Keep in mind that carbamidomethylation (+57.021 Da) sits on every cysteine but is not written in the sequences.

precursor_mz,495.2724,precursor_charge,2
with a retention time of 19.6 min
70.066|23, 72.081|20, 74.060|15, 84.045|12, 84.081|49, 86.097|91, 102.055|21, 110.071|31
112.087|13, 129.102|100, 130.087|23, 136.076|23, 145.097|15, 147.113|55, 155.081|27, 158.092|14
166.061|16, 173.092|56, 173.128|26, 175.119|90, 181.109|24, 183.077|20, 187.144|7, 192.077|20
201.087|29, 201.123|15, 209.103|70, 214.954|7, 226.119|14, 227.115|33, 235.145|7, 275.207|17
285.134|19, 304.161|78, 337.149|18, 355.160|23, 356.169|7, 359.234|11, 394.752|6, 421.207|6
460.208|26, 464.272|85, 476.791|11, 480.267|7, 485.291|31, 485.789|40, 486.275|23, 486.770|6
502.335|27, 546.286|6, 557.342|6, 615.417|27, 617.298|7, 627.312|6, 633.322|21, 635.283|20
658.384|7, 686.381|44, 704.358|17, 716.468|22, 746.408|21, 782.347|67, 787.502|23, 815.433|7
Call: SRLSIEER, probability 0.99
Intensity explained: 29% | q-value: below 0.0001 | Protein: glutamate dehydrogenase [NAD(P)(+)] (100123602, A0A7M7GH58) | Residues: 81-88 | Residues the ladder does not order: S1-R2
Peak labels: 86.097 = imm. L/I, 175.119 = y1, 304.161 = y2, 686.381 = b6, 227.115 = b2-17, 486.275 = parent-18(2+), 633.322 = y5, 102.055 = imm. E, 746.408 = y6, 158.092 = y1-17, 112.087 = imm. R-17, 84.045 = imm. E-18, 815.433 = b7, 658.384 = a6, 557.342 = b5, 546.286 = y4
Likely co-fragmented peptide: EAATLNLKK (2+, m/z 494.30): 147.113 = y1, 201.087 = b2, 275.207 = y2, 502.335 = y4, 615.417 = y5, 716.468 = y6, 787.502 = y7

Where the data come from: The specimen is from Nasonia vitripennis. Enzymatic digestion was performed using trypsin. Measurements were performed with Q Exactive HF as the instrument.